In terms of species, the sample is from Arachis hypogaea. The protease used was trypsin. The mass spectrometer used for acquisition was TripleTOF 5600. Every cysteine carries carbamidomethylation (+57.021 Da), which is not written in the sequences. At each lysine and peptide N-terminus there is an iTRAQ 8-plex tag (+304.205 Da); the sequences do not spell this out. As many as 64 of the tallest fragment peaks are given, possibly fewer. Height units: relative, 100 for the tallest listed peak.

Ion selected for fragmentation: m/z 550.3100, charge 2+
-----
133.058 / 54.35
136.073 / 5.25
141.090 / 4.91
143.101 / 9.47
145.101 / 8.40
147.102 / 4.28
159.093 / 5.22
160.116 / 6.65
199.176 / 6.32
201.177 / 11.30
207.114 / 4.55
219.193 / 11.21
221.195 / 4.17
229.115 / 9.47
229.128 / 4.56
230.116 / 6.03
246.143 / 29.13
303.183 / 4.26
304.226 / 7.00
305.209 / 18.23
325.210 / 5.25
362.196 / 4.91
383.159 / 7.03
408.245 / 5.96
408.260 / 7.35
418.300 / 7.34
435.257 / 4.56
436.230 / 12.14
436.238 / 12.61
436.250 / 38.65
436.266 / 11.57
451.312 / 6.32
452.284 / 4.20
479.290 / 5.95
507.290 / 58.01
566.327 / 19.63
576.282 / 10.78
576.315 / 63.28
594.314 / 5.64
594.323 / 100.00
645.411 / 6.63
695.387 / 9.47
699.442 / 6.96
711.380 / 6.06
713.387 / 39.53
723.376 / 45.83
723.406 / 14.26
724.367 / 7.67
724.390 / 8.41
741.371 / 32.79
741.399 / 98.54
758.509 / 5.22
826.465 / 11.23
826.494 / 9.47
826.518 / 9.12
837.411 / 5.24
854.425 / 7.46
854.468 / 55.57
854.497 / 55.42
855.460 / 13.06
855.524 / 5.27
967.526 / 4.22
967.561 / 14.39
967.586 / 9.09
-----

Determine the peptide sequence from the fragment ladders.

The precursor's neutral mass is 1098.605 Da, given m/z 550.3100 and charge 2+.

b ions: N-terminus first, starting mass one proton (1.007):
b1 436.250: +435.243 = M with the terminal +304.21
b2 507.290: +71.040 = A
b3 594.323: +87.033 = S
b4 741.399: +147.076 = F
b5 854.468: +113.069 = L/I
b6 967.561: +113.093 = L/I
Subtracting water and the last b ion from MH+: 114.04 = N

With a calculated mass of 1098.605 Da, MASFLLN is the matched peptide. The mass differences alone cannot distinguish L from I.

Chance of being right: 0.99
Matched peaks: {"y1": 133.058, "y2-NH3": 229.115, "y2": 246.143, "tag ion": 305.209, "a1": 408.260, "b1": 436.250, "a2": 479.290, "b2": 507.290, "a3": 566.327, "b3-H2O": 576.315, "b3": 594.323, "b4-H2O": 723.376, "b4": 741.399, "b5": 854.468, "b6": 967.561}